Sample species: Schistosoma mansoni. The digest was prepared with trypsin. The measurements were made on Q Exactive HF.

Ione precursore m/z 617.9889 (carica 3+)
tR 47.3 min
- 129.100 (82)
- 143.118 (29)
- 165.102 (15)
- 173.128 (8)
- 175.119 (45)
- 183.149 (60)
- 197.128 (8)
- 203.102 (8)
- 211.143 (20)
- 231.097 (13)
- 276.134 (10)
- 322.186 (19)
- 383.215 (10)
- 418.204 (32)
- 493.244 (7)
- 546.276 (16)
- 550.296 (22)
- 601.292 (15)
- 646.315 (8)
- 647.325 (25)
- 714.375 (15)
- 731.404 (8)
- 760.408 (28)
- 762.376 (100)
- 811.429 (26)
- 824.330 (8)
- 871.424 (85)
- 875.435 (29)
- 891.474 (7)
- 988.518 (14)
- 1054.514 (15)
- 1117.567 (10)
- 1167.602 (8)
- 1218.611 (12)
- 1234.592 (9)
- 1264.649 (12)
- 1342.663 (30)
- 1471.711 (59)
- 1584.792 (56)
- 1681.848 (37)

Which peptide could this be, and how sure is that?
{"AVPLESLRDPQLDQDR": 0.99}

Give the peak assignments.
ion	m/z
a2	143.118
y1	175.119
y3	418.204
y5	646.315
y7	871.424
y11	1342.663
y12	1471.711
y13	1584.792
y14	1681.848
Another precursor seems to contribute: FQTEETELDLTYAHR, 3+, precursor 618.29. Ions: b2 276.134, y3 383.215, y4 546.276, y5 647.325, y6 760.408, y7 875.435, y8 988.518, y9 1117.567, y10 1218.611